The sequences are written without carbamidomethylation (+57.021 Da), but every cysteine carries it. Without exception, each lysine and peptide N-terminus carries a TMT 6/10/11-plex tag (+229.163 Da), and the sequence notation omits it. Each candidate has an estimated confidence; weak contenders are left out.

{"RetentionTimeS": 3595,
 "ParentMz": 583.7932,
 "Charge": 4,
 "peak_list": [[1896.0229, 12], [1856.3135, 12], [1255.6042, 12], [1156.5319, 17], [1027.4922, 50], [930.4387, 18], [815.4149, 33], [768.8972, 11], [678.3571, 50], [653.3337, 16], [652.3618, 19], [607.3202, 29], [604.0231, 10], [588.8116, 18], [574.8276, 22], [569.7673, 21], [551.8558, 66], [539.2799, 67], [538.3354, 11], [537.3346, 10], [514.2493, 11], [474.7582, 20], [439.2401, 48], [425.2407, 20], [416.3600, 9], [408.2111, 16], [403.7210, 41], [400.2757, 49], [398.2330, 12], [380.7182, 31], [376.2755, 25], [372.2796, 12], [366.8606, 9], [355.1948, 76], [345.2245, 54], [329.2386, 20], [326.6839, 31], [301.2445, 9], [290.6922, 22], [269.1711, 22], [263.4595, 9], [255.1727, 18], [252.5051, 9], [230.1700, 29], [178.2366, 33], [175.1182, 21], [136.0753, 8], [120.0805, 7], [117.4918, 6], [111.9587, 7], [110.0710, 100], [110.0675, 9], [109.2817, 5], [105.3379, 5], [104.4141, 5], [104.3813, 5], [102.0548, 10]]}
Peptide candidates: {"VAHDGPAAEVEPDHAFDGLR": "99%"}
Modifications: only the fixed ones | Matched intensity: 71% | Cleavages seen: 17 of 19 | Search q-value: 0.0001 | Source protein: Plectin (PYGM, A0ABI7VTX6) | Residues whose order the peaks leave open: F16-D17, G18-L19
Annotated peaks:
ion	m/z
y1	175.1182
y3	345.2245
y5	607.3202
y6	678.3571
y7	815.4149
y7++	408.2111
y8	930.4387
y9	1027.4922
y9++	514.2493
y10	1156.5319
y11	1255.6042
b1	329.2386
b2	400.2757
b3	537.3346
b3++	269.1711
b4	652.3618
b4++	326.6839
b5++	355.1948
b6++	403.7210
b7++	439.2401
b8++	474.7582
b9++	539.2799
b10++	588.8116
b11++	653.3337
y10-H2O++	569.7673
a1	301.2445
a2	372.2796
E immonium	102.0548
H immonium	110.0710
F immonium	120.0805
cleaved tag	230.1700

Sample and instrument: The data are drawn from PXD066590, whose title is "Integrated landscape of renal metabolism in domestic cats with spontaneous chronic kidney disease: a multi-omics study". Sample: Felis catus. The sample: material: kidney medulla. Proteins were proteolysed with trypsin. Instrument of acquisition: Orbitrap Fusion Lumos.